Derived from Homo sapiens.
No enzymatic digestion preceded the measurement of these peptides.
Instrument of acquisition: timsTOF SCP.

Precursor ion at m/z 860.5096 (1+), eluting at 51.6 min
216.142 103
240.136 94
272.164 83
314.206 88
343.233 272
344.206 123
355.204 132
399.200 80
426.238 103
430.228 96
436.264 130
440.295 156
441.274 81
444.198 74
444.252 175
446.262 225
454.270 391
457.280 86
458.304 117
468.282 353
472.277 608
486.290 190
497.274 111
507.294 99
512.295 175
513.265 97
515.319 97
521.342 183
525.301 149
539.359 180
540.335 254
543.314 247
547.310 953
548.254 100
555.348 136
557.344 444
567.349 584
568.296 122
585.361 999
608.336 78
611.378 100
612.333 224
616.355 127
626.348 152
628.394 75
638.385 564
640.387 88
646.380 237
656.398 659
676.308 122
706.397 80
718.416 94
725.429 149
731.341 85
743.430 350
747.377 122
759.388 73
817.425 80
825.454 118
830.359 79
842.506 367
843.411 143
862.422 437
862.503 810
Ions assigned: int TGL = 272.164, b3 = 314.206, y5 = 446.262, b5-H2O = 454.270, b5 = 472.277, y6 = 547.310, b6-H2O = 567.349, b6 = 585.361, a7 = 628.394, b7-H2O = 638.385, y7 = 646.380, b7 = 656.398, b8 = 743.430, precursor-H2O = 842.506
Likeliest peptide: TLVTGLASV (leaning); or TIKEALSV (doubtful)
More than one sequence is compatible with the scan.